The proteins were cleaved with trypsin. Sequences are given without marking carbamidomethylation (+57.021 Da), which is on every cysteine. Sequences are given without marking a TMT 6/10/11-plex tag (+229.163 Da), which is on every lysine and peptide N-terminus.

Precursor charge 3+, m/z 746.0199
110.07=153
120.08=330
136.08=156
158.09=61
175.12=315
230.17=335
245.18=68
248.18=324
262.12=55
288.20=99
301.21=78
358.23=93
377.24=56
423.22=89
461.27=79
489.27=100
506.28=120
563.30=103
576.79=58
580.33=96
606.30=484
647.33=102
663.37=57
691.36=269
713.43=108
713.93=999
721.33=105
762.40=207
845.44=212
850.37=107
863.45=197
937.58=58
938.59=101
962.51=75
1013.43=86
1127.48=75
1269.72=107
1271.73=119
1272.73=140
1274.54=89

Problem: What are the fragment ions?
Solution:
  606.30 y(5)+
  230.17 cleaved tag
  120.08 immonium F
  175.12 y(1)+
  691.36 b(4)+
  845.44 b(6)-H2O+
  762.40 b(5)+
  863.45 b(6)+
  136.08 immonium Y
  506.28 b(2)+
  850.37 y(7)+
  721.33 y(6)+
  563.30 b(3)+
  1274.54 y(10)+
  1013.43 y(8)+
  1127.48 y(9)+
  962.51 b(7)+
  158.09 y(1)-NH3+
  663.37 a(4)+
  377.24 b(1)+
  262.12 int. FN

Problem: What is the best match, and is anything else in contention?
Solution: FEGQATVFNYEDGPNYR 0.99

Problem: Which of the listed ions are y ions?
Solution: y1, y5, y6, y7, y8, y9 and y10.

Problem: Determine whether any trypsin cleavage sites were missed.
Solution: Zero.

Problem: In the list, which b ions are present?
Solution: b1, b2, b3, b4, b5, b6 and b7.

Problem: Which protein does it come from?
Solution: Rhodanese-like (Synpcc7942_0158, Q31RX9), residues 164 to 180; it is shared, with other genes numbering 2.